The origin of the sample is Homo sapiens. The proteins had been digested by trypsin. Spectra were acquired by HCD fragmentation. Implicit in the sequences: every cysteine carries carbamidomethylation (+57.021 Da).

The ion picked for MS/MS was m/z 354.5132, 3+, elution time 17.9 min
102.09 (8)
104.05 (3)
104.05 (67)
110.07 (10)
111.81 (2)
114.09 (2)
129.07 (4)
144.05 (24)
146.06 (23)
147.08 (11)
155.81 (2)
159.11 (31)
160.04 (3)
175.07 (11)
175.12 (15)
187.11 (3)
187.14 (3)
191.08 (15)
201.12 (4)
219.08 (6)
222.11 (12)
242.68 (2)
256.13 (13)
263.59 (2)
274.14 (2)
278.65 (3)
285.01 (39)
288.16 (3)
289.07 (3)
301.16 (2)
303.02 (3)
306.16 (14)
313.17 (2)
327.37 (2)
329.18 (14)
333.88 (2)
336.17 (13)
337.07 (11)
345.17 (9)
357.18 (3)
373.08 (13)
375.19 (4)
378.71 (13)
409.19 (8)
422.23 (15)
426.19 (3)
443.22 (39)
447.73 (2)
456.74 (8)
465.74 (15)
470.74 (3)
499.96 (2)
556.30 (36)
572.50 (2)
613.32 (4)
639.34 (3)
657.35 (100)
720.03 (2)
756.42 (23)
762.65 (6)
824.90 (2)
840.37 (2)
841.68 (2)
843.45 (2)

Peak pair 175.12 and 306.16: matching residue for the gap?
The two peaks differ by 131.04; this matches methionine (M), residue mass 131.04.

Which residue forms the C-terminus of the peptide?
Arginine, R.

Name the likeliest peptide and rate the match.
MSSVTLHMR
Certainty: very high, 99%

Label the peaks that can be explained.
104.05 [immonium M] | 110.07 [immonium H] | 147.08 [internal SS-CO] | 159.11 [internal SV-CO] | 175.07 [internal SS] | 175.12 [y(1)] | 187.11 [internal SV] | 191.08 [a(2)] | 201.12 [internal VT] | 219.08 [b(2)] | 222.11 [y(3)++] | 256.13 [internal SSV-H2O] | 274.14 [internal SSV] | 278.65 [y(4)++] | 288.16 [internal SVT] | 306.16 [y(2)] | 329.18 [y(5)++] | 375.19 [internal SSVT] | 378.71 [y(6)++] | 422.23 [y(7)++] | 426.19 [y(3)-NH3] | 443.22 [y(3)] | 456.74 [y(8)-H2O++] | 465.74 [y(8)++] | 556.30 [y(4)] | 639.34 [y(5)-H2O] | 657.35 [y(5)] | 756.42 [y(6)] | 843.45 [y(7)]

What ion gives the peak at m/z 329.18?
m/z 329.18, ion y(5)++, the last 5 residues (TLHMR), charge 2+.